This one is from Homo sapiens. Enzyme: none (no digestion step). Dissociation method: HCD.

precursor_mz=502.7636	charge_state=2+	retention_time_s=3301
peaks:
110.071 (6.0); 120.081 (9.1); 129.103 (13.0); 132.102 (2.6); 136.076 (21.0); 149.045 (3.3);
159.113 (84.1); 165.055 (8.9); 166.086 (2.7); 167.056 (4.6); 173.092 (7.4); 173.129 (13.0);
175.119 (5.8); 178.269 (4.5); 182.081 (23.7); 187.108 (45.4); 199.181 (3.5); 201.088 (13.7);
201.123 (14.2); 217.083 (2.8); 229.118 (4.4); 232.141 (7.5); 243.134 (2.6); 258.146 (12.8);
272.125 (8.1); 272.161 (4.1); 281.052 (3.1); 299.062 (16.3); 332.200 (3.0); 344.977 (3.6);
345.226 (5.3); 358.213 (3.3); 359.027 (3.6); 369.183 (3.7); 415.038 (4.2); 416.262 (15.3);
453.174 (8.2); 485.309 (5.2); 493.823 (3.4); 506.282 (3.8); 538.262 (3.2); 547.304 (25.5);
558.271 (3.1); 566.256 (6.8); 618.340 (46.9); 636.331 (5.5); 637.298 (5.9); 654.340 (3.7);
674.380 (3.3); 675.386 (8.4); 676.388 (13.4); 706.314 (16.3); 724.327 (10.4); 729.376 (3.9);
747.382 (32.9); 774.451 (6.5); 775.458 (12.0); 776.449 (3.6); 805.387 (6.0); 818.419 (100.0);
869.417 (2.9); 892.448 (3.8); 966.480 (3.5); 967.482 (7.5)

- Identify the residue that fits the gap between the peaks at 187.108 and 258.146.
  The step is 71.038; alanine (A) has residue mass 71.037 and matches it.

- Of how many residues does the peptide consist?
  It has 10 residues.

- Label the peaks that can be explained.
  159.113,a2
173.092,internal AE-CO
175.119,y1
187.108,b2
201.088,internal AE
232.141,y2
258.146,b3
272.125,internal AEA
345.226,y3
416.262,y4
547.304,y5
618.340,y6
729.376,y7-H2O
747.382,y7
818.419,y8

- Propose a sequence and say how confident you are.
  SVAEAMALGR
Certainty: 0.99

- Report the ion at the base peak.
  That peak, m/z 818.419, is y8: the last 8 residues (AEAMALGR), charge 1+.

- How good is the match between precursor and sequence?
  The error is +0.6 ppm, given a calculated m/z of 502.7633.